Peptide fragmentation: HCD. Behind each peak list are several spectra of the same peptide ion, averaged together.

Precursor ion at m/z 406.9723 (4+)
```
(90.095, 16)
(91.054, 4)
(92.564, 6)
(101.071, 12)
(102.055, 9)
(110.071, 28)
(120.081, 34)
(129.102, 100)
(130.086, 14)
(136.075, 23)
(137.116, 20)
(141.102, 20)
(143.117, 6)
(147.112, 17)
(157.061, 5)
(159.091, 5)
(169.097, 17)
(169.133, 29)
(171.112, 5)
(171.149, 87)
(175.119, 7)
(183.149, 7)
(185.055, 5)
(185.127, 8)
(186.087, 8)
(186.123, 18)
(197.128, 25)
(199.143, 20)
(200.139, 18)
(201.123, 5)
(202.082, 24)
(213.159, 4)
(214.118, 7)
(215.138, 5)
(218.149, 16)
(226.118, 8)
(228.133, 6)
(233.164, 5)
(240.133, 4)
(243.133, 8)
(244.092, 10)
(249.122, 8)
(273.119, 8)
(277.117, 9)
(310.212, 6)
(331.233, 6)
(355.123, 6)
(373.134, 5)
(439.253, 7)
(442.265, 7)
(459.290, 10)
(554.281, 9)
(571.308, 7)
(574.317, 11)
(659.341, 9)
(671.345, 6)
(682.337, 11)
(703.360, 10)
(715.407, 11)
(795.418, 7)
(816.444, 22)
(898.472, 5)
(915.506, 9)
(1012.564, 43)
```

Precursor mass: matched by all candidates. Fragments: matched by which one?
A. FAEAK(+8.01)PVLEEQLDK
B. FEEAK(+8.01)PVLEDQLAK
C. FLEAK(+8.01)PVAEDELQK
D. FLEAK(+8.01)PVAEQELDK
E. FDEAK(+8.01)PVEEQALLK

Option: B; peptide: FEEAK(+8.01)PVLEDQLAK. How many b and y ions does each candidate match? 1 for A, 10 for B, 1 for C, 1 for D and 2 for E.

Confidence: firm
What each peak is:
  101.071 immonium Q
  102.055 immonium E
  120.081 immonium F
  129.102 y1-H2O
  130.086 y1-NH3
  147.112 y1
  200.139 y2-H2O
  201.123 y2-NH3
  218.149 y2
  249.122 a2
  277.117 b2
  310.212 internal PVL
  331.233 y3
  355.123 internal EDQ-H2O
  373.134 internal EDQ
  439.253 internal PVLE
  442.265 y4-NH3
  459.290 y4
  554.281 internal PVLED
  574.317 y5
  682.337 internal PVLEDQ
  703.360 y6
  816.444 y7
  915.506 y8
  1012.564 y9